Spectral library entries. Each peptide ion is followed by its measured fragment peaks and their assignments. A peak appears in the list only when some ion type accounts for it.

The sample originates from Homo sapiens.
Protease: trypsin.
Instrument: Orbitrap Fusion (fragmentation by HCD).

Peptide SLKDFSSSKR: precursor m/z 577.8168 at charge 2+
112.088	53	imm R-NH3
120.082	91	imm F
157.109	50	y1-H2O
158.093	194	y1-NH3
173.129	931	a2
175.120	989	y1
183.114	44	b2-H2O
201.124	81	b2
207.114	49	FS-CO internal
216.135	47	SK internal
235.109	50	FS internal
242.188	50	LK internal
244.130	101	KD internal
391.197	49	KDF internal
444.249	127	b4
469.243	94	y8-NH3²⁺
477.281	96	y4
477.757	353	y8²⁺
534.302	44	y9²⁺
564.314	346	y5
694.352	65	y6-NH3
711.383	670	y6
808.397	58	y7-H2O
809.379	76	y7-NH3
826.410	999	y7
954.506	267	y8
How sure: 99%

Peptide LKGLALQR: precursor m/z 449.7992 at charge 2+
158.093	97	y1-NH3
175.120	398	y1
242.151	65	GLA internal
242.188	54	b2
286.153	83	y2-NH3
393.255	56	y7²⁺
416.263	43	y3
487.302	174	y4
600.388	93	y5
657.408	999	y6
785.504	79	y7
How sure: 99%

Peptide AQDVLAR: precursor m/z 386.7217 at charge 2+
157.110	48	y1-H2O
158.093	226	y1-NH3
175.120	999	y1
183.077	166	b2-NH3
200.104	64	b2
229.131	124	y2-NH3
246.157	203	y2
315.132	67	b3
342.196	61	y6-H2O²⁺
342.218	70	y3-NH3
359.242	217	y3
458.312	375	y4
573.339	721	y5
684.372	238	y6-NH3
How sure: 99%